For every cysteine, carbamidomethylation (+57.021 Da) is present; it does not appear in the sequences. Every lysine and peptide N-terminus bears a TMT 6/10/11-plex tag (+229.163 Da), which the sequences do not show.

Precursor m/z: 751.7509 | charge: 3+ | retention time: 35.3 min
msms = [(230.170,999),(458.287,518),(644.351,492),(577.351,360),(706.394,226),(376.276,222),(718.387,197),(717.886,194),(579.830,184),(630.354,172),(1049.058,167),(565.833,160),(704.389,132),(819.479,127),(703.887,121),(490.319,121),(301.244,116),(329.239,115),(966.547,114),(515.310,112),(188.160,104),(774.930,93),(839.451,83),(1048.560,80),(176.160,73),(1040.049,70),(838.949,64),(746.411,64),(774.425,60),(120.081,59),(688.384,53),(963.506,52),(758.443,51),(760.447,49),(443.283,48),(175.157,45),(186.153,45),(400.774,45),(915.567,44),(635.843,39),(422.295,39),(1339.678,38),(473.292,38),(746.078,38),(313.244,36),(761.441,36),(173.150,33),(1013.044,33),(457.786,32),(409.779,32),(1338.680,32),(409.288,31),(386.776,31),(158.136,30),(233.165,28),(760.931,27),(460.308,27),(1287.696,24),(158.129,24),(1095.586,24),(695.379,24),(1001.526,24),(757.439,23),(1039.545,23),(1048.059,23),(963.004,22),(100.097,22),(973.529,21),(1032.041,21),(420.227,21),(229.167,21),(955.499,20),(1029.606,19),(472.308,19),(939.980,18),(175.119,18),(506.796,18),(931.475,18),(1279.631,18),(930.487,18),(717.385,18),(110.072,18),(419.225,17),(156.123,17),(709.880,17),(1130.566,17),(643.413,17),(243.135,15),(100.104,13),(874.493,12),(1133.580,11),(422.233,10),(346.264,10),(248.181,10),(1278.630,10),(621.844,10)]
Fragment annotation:
376.276 y1 +K
490.319 y2 +N
577.351 y3 +S
706.394 y4 +E
819.479 y5 +L
966.547 y6 +F
1095.586 y7 +E
1338.680 y9 +NE
963.004 y12++ +NKD
329.239 b1 +V
443.283 b2 +N
400.774 b3++ +K
915.567 b4 +D
458.287 b4++
1029.606 b5 +N
515.310 b5++
579.830 b6++ +E
1287.696 b7 +E
644.351 b7++
717.886 b8++ +F
774.425 b9++ +L
838.949 b10++ +E
472.308 y2-H2O
473.292 y2-NH3
688.384 y4-H2O
506.796 b5-NH3++
635.843 b7-NH3++
930.487 b12-H2O++
301.244 a1
746.078 parent-NH3+++
243.135 internal-LE
120.081 immonium F
230.170 whole tag
718.387 b8++ 13C
746.411 parent-NH3+++ 13C
774.930 b9++ 13C
839.451 b10++ 13C
1339.678 y9 13C
Leading candidate: VNKDNEEFLESNK
Posterior probability: 99%
PTMs: only the fixed ones
Formula: C90[13C]12H164N21[15N]3O32
Explained intensity: 69%
Bond coverage: 12 of 12
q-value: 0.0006
Protein's organism: Mus musculus
Precursor neutral mass: 2252.231 Da
Order taken from the database: none

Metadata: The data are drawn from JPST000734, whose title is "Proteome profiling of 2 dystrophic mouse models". The sample was sourced from Mus musculus. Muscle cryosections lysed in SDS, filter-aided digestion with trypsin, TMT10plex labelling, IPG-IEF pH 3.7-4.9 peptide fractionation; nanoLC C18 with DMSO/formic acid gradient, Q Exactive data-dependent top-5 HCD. Experimental condition: strain: C57BL/6 background; material: tibialis anterior muscle; health: mixed: healthy and Duchenne muscular dystrophy models; time: 80 weeks of age; multiplexed genotypes: wild type, mdx, mdx52 (3 mice each); fraction: IEF fraction 49. The proteins underwent trypsin digestion. Spectra were acquired by HCD fragmentation; the instrument was Q Exactive.